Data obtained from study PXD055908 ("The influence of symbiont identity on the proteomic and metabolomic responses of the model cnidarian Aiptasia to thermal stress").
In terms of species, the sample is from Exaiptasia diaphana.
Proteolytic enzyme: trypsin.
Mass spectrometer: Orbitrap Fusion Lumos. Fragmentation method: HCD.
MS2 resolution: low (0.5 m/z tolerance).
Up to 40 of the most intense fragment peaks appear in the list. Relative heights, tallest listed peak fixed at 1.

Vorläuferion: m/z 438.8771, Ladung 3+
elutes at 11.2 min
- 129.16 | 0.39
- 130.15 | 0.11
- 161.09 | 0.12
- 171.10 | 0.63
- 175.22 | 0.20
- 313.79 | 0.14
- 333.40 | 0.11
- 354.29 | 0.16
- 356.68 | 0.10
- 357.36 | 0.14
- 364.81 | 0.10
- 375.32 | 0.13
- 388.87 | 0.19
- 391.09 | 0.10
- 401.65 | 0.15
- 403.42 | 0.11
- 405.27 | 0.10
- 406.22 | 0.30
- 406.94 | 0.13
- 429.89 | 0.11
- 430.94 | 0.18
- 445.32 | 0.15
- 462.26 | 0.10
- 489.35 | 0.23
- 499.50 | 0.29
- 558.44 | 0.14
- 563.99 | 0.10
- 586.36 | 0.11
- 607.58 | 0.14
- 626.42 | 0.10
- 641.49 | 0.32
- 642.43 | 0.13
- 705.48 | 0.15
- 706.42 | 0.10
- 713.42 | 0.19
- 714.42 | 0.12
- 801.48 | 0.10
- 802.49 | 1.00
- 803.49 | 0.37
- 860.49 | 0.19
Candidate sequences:
1. TSEHFSHNTVR (confidence 99%)
Modified residues: none | Molecular formula: C55H83N19O19 | Error: -1.4 ppm | Matched intensity: 39% | Bonds covered: 9 of 10 | Source protein: Serine/threonine-protein phosphatase (A0A913YGW6) | Precursor neutral mass: 1313.609 Da
Fragment annotation:
- 129.16 | 0.39 none
- 130.15 | 0.11 none
- 161.09 | 0.12 a2
- 171.10 | 0.63 b2-H2O
- 175.22 | 0.20 y1
- 313.79 | 0.14 y5^2
- 333.40 | 0.11 y8^3
- 354.29 | 0.16 none
- 356.68 | 0.10 none
- 357.36 | 0.14 y6^2
- 364.81 | 0.10 none
- 375.32 | 0.13 y3
- 388.87 | 0.19 none
- 391.09 | 0.10 none
- 401.65 | 0.15 none
- 403.42 | 0.11 none
- 405.27 | 0.10 none
- 406.22 | 0.30 none
- 406.94 | 0.13 none
- 429.89 | 0.11 none
- 430.94 | 0.18 y7^2
- 445.32 | 0.15 none
- 462.26 | 0.10 none
- 489.35 | 0.23 y4
- 499.50 | 0.29 y8^2
- 558.44 | 0.14 none
- 563.99 | 0.10 y9^2
- 586.36 | 0.11 none
- 607.58 | 0.14 y10^2
- 626.42 | 0.10 y5
- 641.49 | 0.32 none
- 642.43 | 0.13 none
- 705.48 | 0.15 none
- 706.42 | 0.10 none
- 713.42 | 0.19 y6
- 714.42 | 0.12 y6 isotope
- 801.48 | 0.10 none
- 802.49 | 1.00 none
- 803.49 | 0.37 none
- 860.49 | 0.19 y7